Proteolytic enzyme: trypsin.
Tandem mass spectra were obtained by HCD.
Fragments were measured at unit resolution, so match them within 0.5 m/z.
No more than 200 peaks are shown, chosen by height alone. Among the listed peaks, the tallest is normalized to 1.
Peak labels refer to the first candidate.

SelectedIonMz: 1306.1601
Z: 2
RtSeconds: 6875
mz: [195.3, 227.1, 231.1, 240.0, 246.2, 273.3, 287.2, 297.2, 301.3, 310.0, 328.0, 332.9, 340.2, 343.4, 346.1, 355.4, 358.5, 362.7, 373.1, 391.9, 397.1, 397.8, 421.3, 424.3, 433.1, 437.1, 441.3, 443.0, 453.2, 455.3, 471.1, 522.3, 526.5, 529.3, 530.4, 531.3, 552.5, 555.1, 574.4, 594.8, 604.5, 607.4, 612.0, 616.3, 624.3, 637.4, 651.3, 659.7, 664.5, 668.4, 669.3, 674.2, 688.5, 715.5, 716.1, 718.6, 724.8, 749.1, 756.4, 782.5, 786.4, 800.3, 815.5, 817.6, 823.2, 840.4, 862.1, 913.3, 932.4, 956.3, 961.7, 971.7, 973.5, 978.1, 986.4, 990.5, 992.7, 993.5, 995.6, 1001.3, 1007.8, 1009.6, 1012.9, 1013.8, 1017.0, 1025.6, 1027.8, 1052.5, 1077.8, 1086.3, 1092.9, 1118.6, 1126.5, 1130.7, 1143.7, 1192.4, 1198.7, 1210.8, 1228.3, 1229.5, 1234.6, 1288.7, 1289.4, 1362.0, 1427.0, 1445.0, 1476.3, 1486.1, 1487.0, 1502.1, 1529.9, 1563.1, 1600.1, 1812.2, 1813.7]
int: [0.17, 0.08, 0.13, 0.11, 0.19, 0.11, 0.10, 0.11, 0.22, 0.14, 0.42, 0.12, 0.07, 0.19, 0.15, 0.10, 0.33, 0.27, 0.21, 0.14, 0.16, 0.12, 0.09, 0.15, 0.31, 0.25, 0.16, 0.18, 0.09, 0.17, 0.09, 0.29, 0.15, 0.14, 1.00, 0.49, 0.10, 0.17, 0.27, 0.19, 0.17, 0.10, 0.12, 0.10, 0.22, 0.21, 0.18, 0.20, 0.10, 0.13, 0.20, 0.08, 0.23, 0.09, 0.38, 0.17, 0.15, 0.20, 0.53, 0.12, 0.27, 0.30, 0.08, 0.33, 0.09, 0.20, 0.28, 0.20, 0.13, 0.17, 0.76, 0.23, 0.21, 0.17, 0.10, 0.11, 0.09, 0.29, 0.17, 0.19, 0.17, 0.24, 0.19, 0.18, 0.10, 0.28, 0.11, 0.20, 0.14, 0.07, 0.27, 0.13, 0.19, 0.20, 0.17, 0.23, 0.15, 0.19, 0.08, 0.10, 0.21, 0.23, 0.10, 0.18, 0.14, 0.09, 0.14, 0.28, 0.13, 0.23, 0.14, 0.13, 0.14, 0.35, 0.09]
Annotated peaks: 530.4 y4, 1812.2 y15, 433.1 y3, 800.3 b7 or y13²⁺, 786.4 y6, 574.4 b5, 669.3 b6-H2O, 1126.5 b10, 995.6 b9-H2O or y8-NH3, 441.3 b4-H2O, 346.1 b3, 1600.1 b14, 231.1 b2, 782.5 b7-H2O
ID: TEDIDLINVINEETLLQQPEER (prob. 0.90)
Chemical formula: C111H183N29O43
Calculated monoisotopic mass: 2610.3025 Da
Error: +1.2 ppm
Intensity explained: 17%
Bonds covered: 9 of 21
Neutral mass: 2610.306 Da
Stretches of unproven order: T1-E2, I4-D5, N8-I10, N11-T14, E20-R22